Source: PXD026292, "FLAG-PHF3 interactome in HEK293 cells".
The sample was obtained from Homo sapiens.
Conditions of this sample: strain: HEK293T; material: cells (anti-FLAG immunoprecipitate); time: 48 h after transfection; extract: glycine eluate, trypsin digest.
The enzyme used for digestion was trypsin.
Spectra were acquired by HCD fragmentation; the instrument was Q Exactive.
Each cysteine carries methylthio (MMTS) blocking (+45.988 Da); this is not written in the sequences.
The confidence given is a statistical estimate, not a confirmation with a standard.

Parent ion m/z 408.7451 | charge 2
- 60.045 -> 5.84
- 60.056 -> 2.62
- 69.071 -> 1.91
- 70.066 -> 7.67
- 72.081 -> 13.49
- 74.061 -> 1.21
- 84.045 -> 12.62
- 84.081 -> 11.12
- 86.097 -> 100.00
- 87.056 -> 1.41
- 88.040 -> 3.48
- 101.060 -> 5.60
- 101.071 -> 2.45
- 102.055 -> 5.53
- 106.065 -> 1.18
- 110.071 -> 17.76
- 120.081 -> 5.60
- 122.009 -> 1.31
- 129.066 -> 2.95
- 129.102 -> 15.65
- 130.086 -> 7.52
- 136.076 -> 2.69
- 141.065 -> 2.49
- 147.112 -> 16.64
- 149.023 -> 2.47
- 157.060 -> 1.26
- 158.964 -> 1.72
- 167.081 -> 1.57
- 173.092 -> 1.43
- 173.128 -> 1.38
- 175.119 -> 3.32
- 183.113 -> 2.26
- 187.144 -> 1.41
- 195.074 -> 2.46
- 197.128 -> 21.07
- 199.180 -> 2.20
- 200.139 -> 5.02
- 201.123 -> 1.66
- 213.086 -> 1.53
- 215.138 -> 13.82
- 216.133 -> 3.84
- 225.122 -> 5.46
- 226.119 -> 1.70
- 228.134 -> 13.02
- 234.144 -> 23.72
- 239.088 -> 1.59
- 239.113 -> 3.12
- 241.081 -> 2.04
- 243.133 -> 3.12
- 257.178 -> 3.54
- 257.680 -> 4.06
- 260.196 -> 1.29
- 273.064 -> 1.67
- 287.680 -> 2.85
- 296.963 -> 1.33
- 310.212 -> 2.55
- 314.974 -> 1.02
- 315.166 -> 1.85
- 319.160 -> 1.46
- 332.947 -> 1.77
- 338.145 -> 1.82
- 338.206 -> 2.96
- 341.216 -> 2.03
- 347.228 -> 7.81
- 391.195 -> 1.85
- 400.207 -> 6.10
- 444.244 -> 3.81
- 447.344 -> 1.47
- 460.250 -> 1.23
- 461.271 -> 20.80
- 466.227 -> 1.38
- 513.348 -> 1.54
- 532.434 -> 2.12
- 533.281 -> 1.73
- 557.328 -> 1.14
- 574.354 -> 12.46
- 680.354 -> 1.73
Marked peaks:
y1	147.112
y2	234.144
y3	347.228
y4	461.271
y5	574.354
y5²⁺	287.680
b2	243.133
y1-H2O	129.102
y1-NH3	130.086
y2-H2O	216.133
y4-NH3	444.244
y5-NH3	557.328
b2-H2O	225.122
b3-H2O	338.206
a1	102.055
a2	215.138
int. IS-CO	173.128
int. IS-H2O	183.113
int. IN-CO	200.139
int. IS	201.123
int. IN	228.134
int. NIS	315.166
int. LIN	341.216
imm S	60.045
imm E-H2O	84.045
imm K-NH3	84.081
imm L/I	86.097
imm N	87.056
Proposed sequence: ELINISK (99%)
Modified residues: none | Elemental formula: C36H65N9O12 | Monoisotopic mass: 815.4753 Da | Precursor mass error: +0.5 ppm | Cleavages seen: 5 of 6 | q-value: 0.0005 | Protein's organism: Homo sapiens